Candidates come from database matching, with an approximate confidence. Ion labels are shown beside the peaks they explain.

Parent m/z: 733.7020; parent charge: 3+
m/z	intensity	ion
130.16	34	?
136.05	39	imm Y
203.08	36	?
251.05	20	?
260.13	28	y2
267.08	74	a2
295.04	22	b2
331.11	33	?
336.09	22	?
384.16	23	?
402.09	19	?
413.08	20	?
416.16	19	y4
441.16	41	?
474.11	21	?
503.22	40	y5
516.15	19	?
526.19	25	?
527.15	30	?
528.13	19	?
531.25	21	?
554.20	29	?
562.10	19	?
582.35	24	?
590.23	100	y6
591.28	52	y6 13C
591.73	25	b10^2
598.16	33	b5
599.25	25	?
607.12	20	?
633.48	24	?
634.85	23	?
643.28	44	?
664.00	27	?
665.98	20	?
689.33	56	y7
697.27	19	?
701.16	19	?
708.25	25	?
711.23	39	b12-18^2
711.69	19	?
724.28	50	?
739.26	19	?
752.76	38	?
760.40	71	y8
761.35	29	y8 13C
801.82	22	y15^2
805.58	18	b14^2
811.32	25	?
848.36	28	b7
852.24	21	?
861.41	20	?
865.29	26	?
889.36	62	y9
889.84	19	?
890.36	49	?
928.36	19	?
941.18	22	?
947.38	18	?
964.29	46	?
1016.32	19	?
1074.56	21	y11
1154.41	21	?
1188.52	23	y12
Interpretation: M(ox)FGFVHLYNGQEAVSSGVIK
Posterior probability: 0.99
Other candidates: none found
Chemical formula: C100H151N25O29S
Theoretical neutral mass: 2198.0830 Da
Mass error: +0.5 ppm
Explained intensity: 41%
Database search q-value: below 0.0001
Organism: Trichodesmium erythraeum
Measured neutral mass: 2198.084 Da
Residues the ladder does not order: M1-F2, G3-V5, H6-L7, G17-V18, I19-K20

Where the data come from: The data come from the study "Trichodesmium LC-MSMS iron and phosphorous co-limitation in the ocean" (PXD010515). Derived from Trichodesmium erythraeum IMS101. Conditions of this sample: strain: IMS101. Enzyme: trypsin. MS used: Orbitrap Fusion. Low-resolution MS/MS; allow 0.5 m/z on fragment masses.